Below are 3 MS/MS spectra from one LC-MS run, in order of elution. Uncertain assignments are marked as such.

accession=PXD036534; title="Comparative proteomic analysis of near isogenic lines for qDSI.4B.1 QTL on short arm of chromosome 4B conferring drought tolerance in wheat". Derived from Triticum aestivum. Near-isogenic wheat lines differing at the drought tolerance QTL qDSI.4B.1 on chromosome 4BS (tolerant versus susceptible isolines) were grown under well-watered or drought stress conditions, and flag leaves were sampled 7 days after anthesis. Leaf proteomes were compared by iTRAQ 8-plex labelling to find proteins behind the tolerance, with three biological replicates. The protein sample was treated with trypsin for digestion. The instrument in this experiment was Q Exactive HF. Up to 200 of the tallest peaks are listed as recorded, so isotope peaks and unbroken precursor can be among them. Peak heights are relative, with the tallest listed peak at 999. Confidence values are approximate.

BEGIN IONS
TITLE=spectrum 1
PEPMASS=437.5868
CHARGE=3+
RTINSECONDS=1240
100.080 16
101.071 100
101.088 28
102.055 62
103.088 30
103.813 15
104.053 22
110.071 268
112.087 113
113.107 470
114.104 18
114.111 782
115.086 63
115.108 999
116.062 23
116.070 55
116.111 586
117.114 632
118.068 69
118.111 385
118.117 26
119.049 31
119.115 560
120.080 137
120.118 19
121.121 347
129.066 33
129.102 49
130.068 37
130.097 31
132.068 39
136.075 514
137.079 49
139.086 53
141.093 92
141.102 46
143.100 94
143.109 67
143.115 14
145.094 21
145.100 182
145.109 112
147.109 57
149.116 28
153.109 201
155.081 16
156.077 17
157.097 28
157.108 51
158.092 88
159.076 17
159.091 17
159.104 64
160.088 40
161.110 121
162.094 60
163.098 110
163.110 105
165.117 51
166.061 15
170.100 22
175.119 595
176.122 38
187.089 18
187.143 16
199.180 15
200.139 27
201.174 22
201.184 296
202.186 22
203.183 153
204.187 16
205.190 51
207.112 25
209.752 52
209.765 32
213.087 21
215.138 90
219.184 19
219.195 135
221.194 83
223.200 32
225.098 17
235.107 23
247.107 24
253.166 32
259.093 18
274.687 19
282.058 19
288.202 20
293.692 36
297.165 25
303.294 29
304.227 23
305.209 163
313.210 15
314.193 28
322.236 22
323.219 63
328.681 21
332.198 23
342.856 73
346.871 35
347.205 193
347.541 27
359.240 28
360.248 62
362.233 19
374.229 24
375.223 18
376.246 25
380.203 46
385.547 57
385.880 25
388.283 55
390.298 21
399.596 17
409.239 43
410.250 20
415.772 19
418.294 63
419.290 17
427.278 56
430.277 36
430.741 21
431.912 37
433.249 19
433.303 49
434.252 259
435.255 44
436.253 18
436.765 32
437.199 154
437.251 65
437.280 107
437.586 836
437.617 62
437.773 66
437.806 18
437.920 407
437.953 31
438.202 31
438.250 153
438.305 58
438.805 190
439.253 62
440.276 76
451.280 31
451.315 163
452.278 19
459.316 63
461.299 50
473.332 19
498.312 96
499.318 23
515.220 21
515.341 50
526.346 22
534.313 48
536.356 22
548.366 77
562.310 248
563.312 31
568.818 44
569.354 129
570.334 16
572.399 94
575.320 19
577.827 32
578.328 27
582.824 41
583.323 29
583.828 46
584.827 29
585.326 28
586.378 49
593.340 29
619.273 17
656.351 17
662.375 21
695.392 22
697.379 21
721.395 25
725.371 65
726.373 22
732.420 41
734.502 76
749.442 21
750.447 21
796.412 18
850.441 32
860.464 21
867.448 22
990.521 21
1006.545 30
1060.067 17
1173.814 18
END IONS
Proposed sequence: (+304.21)-EQYAALRR
How sure: 80%
Interpreted peaks:
y(1) +R	175.119
y(4) +ALR	515.341
y(5) +A	586.378
y(5)++	293.692
y(6) +Y	749.442
y(6)++	375.223
b(1) +(+304.21)-E	434.252
b(2) +Q	562.310
b(3) +Y	725.371
b(4) +A	796.412
b(5) +A	867.448
b(7)++ +LR	568.818
y(1)-H2O	157.108
y(1)-NH3	158.092
y(2)-H2O	313.210
y(2)-NH3	314.193
y(3)-NH3	427.278
y(4)-NH3	498.312
y(5)-NH3	569.354
y(6)-NH3	732.420
y(7)-NH3	860.464
y(7)-NH3++	430.741
a(2)	534.313
a(3)	697.379
precursor-NH3+++	431.912
precursor+++	437.586
immonium Q	101.071
immonium E	102.055
immonium R-NH3	112.087
immonium Y	136.075
whole tag	305.209
tag reporter	113.107
tag reporter	114.104
tag reporter	114.111
tag reporter	115.108
tag reporter	116.111
tag reporter	117.114
tag reporter	118.111
tag reporter	118.117
tag reporter	119.115
tag reporter	120.118
tag reporter	121.121
immonium Y isotope	137.079
y(1) isotope	176.122
b(1) isotope	435.255
y(4)-NH3 isotope	499.318
b(2) isotope	563.312
b(3) isotope	726.373

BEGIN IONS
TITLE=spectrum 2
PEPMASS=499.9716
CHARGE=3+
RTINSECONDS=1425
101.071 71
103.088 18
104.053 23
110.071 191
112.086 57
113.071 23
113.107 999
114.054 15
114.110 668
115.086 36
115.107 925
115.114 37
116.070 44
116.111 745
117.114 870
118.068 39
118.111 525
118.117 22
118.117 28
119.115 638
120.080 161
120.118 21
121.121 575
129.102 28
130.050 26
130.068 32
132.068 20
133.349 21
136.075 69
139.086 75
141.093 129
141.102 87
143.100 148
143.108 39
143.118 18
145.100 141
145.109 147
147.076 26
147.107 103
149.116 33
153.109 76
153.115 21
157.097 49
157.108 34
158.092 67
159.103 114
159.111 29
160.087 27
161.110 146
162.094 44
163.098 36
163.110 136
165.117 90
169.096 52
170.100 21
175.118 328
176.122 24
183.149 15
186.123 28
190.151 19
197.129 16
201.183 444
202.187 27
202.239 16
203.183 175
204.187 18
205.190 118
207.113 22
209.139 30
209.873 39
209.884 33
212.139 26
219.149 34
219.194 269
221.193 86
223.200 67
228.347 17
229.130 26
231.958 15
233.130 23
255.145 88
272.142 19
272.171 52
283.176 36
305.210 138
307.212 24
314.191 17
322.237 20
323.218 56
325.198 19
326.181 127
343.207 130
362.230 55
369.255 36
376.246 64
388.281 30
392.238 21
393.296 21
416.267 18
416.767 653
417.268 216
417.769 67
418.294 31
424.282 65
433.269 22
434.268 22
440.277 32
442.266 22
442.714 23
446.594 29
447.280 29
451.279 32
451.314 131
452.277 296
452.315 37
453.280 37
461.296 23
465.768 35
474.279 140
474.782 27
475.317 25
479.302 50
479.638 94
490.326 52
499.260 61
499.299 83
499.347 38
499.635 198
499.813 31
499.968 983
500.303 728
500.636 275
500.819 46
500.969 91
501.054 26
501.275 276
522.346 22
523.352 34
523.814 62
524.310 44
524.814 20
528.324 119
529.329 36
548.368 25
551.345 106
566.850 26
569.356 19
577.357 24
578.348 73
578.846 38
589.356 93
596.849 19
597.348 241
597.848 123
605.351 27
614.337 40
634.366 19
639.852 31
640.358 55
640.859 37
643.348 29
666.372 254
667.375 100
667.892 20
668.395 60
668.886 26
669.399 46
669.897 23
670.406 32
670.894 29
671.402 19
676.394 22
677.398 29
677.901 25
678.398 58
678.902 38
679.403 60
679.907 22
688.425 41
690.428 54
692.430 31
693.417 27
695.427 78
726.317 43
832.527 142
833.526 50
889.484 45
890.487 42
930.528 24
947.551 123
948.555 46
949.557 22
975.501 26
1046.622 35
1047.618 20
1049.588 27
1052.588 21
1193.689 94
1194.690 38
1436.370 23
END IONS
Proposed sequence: unknown

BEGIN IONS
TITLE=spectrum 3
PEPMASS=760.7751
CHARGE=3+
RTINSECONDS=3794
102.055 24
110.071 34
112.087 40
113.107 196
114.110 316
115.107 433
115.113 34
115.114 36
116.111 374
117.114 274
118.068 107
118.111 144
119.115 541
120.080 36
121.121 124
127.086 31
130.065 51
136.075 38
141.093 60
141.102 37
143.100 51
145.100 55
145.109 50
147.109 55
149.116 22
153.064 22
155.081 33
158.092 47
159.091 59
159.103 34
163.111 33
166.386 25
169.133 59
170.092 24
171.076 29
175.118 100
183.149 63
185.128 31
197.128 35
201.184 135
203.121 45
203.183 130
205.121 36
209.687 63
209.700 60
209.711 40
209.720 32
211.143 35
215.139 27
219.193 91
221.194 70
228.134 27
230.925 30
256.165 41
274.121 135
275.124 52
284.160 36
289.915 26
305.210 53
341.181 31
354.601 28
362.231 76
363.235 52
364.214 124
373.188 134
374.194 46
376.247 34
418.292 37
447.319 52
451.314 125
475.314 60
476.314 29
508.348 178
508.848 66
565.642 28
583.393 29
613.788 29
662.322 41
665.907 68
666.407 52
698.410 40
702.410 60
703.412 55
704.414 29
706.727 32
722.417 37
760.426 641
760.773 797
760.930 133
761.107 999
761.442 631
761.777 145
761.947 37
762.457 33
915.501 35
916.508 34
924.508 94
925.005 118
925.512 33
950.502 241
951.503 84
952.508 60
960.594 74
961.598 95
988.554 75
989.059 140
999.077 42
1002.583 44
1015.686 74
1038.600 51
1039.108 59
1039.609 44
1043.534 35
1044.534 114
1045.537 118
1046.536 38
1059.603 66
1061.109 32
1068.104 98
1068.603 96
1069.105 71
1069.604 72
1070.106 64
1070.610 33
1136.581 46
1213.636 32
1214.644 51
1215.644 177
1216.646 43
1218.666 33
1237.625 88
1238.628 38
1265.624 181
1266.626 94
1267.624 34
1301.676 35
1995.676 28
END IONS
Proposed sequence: (+42.01)-AGIGPIRQDWEPIVVRK(+304.21)
How sure: 75%
Interpreted peaks:
y(1) +K(+304.21)	451.314
y(6)	1015.686
y(6)++	508.348
y(8)++ +WE	665.907
y(14)++	999.077
b(2) +(+42.01)-AG	171.076
b(3) +I	284.160
b(4) +G	341.181
b(9)	950.502
b(10) +W	1136.581
b(11) +E	1265.624
b(16)++	915.501
b(2)-H2O	153.064
a(3)	256.165
a(11)	1237.625
precursor+++	760.773
internal-GIG	228.134
immonium E	102.055
immonium R-NH3	112.087
immonium W	159.091
whole tag	305.210
tag reporter	113.107
tag reporter	114.110
tag reporter	115.107
tag reporter	115.113
tag reporter	115.114
tag reporter	116.111
tag reporter	117.114
tag reporter	118.111
tag reporter	119.115
tag reporter	121.121
y(6)++ isotope	508.848
y(8)++ isotope	666.407
precursor+++ isotope	761.107
precursor+++ 2nd isotope	761.442
precursor+++ 3rd isotope	761.777
b(9) isotope	951.503
b(9) 2nd isotope	952.508
a(11) isotope	1238.628
b(11) isotope	1266.626
b(11) 2nd isotope	1267.624